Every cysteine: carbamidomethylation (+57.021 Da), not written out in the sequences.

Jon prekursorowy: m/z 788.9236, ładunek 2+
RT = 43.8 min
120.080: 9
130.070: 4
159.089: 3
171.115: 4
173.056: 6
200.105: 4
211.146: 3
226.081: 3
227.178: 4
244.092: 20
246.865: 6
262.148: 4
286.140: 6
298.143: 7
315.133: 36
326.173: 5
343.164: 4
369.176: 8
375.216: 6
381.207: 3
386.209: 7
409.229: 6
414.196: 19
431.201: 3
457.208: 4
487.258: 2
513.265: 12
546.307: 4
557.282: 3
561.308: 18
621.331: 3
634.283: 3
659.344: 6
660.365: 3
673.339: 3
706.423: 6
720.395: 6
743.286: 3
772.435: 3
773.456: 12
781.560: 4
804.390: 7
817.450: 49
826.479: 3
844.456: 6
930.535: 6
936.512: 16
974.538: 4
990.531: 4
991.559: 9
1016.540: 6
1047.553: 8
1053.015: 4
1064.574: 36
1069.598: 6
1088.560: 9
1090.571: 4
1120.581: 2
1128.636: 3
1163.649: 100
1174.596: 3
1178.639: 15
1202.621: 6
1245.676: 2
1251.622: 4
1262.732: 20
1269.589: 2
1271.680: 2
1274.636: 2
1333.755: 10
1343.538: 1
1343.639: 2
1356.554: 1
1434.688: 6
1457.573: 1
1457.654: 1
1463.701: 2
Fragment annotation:
159.089  imm. W
171.115  int. AV
173.056  b2
200.105  int. GAA
226.081  b3-H2O
244.092  b3
315.133  b4
375.216  y3
414.196  b5
513.265  b6
561.308  y4
660.365  y5
773.456  y6
804.390  b8
936.512  y7
1016.540  b10
1047.553  y8-NH3
1064.574  y8
1163.649  y9
1202.621  b11
1245.676  y10-NH3
1262.732  y10
1333.755  y11
Shortlist: {"DGAAVVQYLVWLDK": "99%"}
PTMs: none
Formula: C74H113N17O21
Precursor mass error: +1.9 ppm
Share of listed intensity explained: 56%
Protein: Xaa-Pro aminopeptidase (CEY00_Acc00967, A0A2R6S2G8)
Residues: 348-361
Species: Actinidia chinensis
Residues the ladder does not order: D1-G2, L12-K14

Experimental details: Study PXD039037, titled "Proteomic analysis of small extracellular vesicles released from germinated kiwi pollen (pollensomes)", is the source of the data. The sample analysed here came from Actinidia chinensis. Experimental condition: material: extracellular vesicles from pollen; treatment: germinated pollen; medium: germination medium (10% sucrose, boric acid, calcium nitrate). The digest was prepared with trypsin. Instrument | TripleTOF 6600.